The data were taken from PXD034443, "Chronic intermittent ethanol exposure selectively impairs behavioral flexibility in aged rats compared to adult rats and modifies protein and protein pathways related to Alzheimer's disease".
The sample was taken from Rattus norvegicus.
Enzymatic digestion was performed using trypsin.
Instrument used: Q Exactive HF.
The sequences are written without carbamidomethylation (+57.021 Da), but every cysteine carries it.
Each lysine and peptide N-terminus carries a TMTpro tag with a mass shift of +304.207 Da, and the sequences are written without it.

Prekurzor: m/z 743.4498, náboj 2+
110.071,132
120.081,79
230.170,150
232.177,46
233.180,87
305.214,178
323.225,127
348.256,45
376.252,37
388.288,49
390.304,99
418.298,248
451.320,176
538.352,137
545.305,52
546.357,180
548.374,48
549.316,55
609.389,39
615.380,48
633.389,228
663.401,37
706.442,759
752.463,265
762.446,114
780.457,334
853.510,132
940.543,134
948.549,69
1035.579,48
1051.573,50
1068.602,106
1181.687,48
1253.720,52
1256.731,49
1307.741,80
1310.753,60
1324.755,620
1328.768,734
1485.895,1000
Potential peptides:
#1 LQSFPASK: 99%
Modified residues: only the fixed ones | Calculated mass: 1484.8848 Da | Matched intensity: 64% | Cleavages seen: 7 of 7 | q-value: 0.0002 | Measured neutral mass: 1484.885 Da | Order not fixed by the main ion series: none
Assignments: 120.081 -> Imm-F; 305.214 -> cleaved tag; 390.304 -> a1; 418.298 -> b1; 451.320 -> y1; 538.352 -> y2; 546.357 -> b2; 609.389 -> y3; 615.380 -> b3-H2O; 633.389 -> b3; 706.442 -> y4; 752.463 -> a4; 762.446 -> b4-H2O; 780.457 -> b4; 853.510 -> y5; 940.543 -> y6; 948.549 -> b6; 1035.579 -> b7; 1051.573 -> y7-NH3; 1068.602 -> y7; 1485.895 -> precursor